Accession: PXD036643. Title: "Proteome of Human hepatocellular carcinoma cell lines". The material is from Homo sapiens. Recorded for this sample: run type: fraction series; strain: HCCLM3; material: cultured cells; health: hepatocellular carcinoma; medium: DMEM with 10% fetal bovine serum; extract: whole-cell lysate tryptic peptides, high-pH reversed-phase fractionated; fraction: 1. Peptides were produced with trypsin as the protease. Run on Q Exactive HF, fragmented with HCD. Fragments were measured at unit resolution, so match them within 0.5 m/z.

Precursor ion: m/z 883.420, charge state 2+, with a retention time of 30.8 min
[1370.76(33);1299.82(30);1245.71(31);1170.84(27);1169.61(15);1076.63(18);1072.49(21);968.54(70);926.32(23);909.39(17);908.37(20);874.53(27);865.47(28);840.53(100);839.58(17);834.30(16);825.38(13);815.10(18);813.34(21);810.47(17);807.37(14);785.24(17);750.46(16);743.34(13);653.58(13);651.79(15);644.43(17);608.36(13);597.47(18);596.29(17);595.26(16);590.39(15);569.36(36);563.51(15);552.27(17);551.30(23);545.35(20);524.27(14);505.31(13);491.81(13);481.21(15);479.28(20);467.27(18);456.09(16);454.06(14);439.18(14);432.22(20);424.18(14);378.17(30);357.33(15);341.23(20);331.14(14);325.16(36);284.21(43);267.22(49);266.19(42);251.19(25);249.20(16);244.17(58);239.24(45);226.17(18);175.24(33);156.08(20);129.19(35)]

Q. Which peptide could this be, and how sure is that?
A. DQSDDDHLKDLSLHK [0.99]

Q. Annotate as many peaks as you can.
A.
* 129.19 = y1-H2O
* 226.17 = b2-H2O
* 244.17 = b2
* 266.19 = y2-H2O
* 267.22 = y2-NH3
* 284.21 = y2
* 331.14 = b3
* 467.27 = y4-NH3
* 597.47 = y5
* 810.47 = b14^2+
* 813.34 = b7
* 840.53 = y7
* 874.53 = prec-H2O^2+
* 908.37 = b8-H2O
* 926.32 = b8
* 1169.61 = b10

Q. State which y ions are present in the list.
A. y2, y5 and y7.